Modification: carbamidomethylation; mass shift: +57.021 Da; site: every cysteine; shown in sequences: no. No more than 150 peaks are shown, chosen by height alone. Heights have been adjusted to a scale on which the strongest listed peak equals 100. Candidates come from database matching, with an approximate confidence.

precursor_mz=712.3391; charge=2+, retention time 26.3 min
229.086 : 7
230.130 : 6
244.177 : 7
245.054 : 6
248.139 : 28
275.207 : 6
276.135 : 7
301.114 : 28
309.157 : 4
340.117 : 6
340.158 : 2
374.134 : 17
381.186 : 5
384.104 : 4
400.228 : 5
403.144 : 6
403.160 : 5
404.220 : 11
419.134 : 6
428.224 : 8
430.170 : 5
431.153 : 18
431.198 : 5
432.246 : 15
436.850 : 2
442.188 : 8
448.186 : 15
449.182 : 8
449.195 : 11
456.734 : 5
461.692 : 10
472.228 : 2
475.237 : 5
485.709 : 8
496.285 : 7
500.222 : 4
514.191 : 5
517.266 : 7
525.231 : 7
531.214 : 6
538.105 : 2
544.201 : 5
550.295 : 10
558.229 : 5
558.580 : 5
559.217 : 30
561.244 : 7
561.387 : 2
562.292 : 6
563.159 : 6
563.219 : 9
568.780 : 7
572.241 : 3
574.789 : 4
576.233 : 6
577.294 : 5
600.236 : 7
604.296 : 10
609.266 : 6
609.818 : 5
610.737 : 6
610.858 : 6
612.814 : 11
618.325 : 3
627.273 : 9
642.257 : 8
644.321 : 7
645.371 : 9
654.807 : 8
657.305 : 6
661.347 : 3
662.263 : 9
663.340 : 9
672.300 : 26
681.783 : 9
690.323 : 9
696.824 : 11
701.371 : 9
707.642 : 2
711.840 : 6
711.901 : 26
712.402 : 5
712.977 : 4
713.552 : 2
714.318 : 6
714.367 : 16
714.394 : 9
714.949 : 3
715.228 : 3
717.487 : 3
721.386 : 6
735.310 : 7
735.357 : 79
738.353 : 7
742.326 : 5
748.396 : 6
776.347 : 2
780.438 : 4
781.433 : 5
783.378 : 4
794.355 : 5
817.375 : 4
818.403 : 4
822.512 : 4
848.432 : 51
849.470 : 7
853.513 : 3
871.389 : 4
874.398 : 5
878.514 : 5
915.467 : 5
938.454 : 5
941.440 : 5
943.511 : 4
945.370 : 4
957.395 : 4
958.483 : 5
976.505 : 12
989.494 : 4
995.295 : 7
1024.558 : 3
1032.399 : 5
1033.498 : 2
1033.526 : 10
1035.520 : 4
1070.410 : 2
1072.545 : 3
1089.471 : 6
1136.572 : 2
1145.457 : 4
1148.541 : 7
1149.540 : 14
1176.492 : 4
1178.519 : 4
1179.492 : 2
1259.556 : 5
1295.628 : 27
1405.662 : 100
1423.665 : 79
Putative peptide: QFN[Deamidated]GQLSSEDAVK (0.99)
PTMs: deamidation on N3
Calculated monoisotopic mass: 1422.6627 Da
Explained intensity: 33%
From protein: Probable sugar-binding periplasmic protein (BruAb2_0537, O06875)
Location: 399-411
Taxon: Brucella abortus
What each peak is: a2 = 248.139; b2 = 276.135; internal-N[Deamidated]GQ = 301.114; b3-NH3 = 374.134; b4-H2O = 430.170; b4-NH3 = 431.153; y4 = 432.246; b4 = 448.186; y10 2+ = 517.266; b5-H2O = 558.229; b5-NH3 = 559.217; y11 2+ = 574.789; b5 = 576.233; b6-NH3 = 672.300; y7 = 735.357; y8 = 848.432; y9-H2O = 958.483; y9 = 976.505; y10 = 1033.526; b10-H2O = 1089.471; y11 = 1148.541; b11 = 1178.519; b12-H2O = 1259.556; y12 = 1295.628

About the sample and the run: Material from Brucella abortus was analysed. Sample details: material: cell lysate; extract: Strep-tag affinity pull-down of MpcA (MagStrep XT beads). The protease used was trypsin. The peptides were measured on timsTOF Pro.